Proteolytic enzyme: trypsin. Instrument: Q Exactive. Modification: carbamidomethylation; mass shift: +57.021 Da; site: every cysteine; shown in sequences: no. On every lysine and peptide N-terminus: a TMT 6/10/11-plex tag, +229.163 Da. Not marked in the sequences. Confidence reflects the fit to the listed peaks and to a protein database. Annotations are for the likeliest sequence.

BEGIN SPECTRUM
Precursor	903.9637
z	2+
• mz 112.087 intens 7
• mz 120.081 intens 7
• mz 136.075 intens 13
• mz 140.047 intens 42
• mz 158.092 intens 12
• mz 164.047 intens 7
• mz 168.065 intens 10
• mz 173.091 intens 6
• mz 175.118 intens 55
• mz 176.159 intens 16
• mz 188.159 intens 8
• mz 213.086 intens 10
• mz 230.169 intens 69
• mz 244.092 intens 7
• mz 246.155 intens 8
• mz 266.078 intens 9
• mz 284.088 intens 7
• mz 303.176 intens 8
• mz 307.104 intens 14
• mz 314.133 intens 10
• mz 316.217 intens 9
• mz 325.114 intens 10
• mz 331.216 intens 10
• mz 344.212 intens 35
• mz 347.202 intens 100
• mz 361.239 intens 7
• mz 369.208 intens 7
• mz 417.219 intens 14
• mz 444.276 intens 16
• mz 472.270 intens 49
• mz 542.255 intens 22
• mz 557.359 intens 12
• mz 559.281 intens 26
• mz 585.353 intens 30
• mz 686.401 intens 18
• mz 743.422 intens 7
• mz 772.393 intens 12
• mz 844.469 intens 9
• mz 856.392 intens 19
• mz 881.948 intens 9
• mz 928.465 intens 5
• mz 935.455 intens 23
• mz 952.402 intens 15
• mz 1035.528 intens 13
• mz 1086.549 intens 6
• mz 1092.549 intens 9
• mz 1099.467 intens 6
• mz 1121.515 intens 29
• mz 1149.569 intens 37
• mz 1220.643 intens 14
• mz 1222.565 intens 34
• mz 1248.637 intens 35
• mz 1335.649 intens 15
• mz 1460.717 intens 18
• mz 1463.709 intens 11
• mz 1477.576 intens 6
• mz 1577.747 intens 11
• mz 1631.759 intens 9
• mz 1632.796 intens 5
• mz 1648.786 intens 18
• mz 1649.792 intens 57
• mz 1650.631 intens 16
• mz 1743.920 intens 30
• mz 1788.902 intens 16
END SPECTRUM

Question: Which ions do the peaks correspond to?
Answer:
  175.118 y1+ +R
  246.155 y2+ +A
  347.202 y3+ +T
  559.281 y5+ +PD
  772.393 y8+ +GGV
  935.455 y9+ +Y
  1121.515 y11+ +GE
  1222.565 y12+ +T
  1335.649 y13+ +L
  1463.709 y14+ +Q
  344.212 b1+ +N
  472.270 b2+ +Q
  585.353 b3+ +L
  686.401 b4+ +T
  743.422 b5+ +G
  1035.528 b7+ +EY
  1092.549 b8+ +G
  1149.569 b9+ +G
  1248.637 b10+ +V
  1460.717 b12+ +PD
  1632.796 b14+ +TA
  158.092 y1-NH3+
  542.255 y5-NH3+
  316.217 a1+
  444.276 a2+
  557.359 a3+
  1220.643 a10+
  173.091 int(TA)
  213.086 int(PD)
  314.133 int(PDT)
  112.087 imm R-NH3
  136.075 imm Y
  230.169 tag ion

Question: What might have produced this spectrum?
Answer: NQLTGEYGGVPDTAR
Confidence: firm, 99%
Alternative assignments: none

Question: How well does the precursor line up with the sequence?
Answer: Calculated m/z: 903.9628; error: +1.0 ppm.